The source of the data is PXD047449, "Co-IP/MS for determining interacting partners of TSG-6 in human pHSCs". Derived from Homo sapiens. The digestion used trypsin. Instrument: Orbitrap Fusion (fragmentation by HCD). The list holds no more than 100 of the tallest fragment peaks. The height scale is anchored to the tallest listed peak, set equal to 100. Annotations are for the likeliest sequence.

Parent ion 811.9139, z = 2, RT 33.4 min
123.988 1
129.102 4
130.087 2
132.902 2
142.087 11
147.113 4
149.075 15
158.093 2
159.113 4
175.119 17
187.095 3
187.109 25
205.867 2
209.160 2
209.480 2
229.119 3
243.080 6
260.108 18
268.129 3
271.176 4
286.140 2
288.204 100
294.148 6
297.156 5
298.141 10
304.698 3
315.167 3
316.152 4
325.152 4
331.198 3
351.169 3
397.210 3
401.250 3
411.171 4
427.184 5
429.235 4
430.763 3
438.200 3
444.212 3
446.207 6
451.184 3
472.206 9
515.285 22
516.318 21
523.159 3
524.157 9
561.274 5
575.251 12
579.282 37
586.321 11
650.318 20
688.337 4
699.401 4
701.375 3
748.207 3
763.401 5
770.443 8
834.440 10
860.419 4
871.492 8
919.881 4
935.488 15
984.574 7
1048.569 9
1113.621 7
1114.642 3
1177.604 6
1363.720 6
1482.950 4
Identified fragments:
129.102	y1-18
130.087	y1-17
147.113	y1
243.080	b2-17
260.108	b2
268.129	int. PST-18
286.140	int. PST
294.148	y2
331.198	y3-64
429.235	int. K[+58.0055]EI
444.212	int. QK[+58.0055]E
446.207	b3
515.285	y5-64
561.274	y5-18
575.251	b4
579.282	y5
586.321	y6-64
650.318	y6
688.337	b5
699.401	y7-64
763.401	y7
770.443	y8-64
834.440	y8
860.419	b7
871.492	y9-64
935.488	y9
984.574	y10-64
1048.569	y10
1113.621	y11-64
1363.720	y12
Best candidate: MQK[+58.0055]EITALAPSTM[+15.9949]K
Probability: 75%